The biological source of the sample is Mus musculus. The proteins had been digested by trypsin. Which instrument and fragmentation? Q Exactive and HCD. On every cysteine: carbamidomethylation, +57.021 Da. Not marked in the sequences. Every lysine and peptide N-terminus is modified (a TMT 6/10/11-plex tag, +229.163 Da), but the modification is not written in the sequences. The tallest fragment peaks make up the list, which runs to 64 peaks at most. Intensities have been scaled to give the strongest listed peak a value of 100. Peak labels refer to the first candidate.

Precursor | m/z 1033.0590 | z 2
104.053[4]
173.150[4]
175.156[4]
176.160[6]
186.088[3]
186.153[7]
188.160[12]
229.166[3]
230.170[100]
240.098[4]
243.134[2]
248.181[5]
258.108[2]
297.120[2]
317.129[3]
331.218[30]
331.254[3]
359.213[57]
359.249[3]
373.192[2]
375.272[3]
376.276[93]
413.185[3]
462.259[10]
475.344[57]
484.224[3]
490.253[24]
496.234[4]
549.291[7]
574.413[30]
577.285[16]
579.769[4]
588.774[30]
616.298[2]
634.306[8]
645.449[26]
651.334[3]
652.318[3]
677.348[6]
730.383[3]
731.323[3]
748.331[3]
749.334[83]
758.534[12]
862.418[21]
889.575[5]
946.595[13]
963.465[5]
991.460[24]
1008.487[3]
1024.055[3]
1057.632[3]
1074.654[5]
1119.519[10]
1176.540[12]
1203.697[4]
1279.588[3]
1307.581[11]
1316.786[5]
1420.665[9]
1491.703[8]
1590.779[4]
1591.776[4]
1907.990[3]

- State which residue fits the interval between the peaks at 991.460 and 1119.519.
  The distance between the peaks is 128.059, which fits the residue mass of glutamine (Q), 128.059.

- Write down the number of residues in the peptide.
  It contains 15 residues.

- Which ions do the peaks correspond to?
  [(376.276, "y(1)"), (475.344, "y(2)"), (574.413, "y(3)"), (645.449, "y(4)"), (758.534, "y(5)"), (889.575, "y(6)"), (946.595, "y(7)"), (1074.654, "y(8)"), (1203.697, "y(9)"), (1316.786, "y(10)"), (359.213, "b(1)"), (490.253, "b(2)"), (577.285, "b(3)"), (634.306, "b(4)"), (749.334, "b(5)"), (862.418, "b(6)"), (991.460, "b(7)"), (1119.519, "b(8)"), (1176.540, "b(9)"), (1307.581, "b(10)"), (1420.665, "b(11)"), (1491.703, "b(12)"), (1590.779, "b(13)"), (359.249, "y(1)-NH3"), (1057.632, "y(8)-NH3"), (616.298, "b(4)-H2O"), (731.323, "b(5)-H2O"), (331.218, "a(1)"), (462.259, "a(2)"), (549.291, "a(3)"), (963.465, "a(7)"), (1279.588, "a(10)"), (1024.055, "precursor-H2O 2+"), (186.088, "int QG"), (240.098, "int EQ-H2O"), (243.134, "int LE"), (258.108, "int EQ"), (317.129, "int QGM"), (373.192, "int GMLA"), (104.053, "immonium M"), (230.170, "intact tag"), (1591.776, "b(13) iso1")]

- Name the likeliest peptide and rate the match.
  EMSGDLEQGMLAVVK (0.99)

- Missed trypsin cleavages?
  Count: 0.

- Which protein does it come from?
  Annexin A11 (Anxa11, P97384), residues 411 to 425.

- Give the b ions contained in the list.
  b1, b2, b3, b4, b5, b6, b7, b8, b9, b10, b11, b12 and b13.

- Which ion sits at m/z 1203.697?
  Peak at m/z 1203.697, assigned y(9): the last 9 residues (EQGMLAVVK), charge 1+.